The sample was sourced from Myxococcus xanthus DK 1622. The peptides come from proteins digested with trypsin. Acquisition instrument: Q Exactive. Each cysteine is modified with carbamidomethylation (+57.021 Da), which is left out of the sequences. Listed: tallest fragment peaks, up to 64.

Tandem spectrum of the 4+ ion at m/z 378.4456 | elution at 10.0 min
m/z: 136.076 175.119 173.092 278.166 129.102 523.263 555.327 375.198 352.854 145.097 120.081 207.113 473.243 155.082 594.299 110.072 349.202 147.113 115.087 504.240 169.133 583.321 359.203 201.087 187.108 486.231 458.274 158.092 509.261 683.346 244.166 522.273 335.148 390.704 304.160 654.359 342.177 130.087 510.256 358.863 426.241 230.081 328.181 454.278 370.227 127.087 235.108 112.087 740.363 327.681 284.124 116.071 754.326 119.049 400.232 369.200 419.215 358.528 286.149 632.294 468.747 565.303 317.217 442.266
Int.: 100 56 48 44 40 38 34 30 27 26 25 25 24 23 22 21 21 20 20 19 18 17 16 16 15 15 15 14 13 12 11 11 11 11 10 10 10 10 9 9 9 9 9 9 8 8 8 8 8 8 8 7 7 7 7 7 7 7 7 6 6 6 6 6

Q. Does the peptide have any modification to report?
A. The answer is no.

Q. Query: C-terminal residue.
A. Arginine (R).

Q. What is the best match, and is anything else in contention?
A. KRDPEGPVGAEAER
Match confidence: high, 99%
Competing matches: none found

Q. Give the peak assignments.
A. {"y(1)": 175.119, "y(3)": 375.198, "y(4)": 504.240, "y(4)-H2O": 486.231, "y(1)-NH3": 158.092, "b(6)": 683.346, "b(7)^2+": 390.704, "y(2)": 304.160, "b(6)^2+": 342.177, "imm. R-NH3": 112.087, "b(3)": 400.232, "y(2)-H2O": 286.149, "y(6)": 632.294, "b(9)^2+": 468.747}

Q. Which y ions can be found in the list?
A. y1, y2, y3, y4 and y6.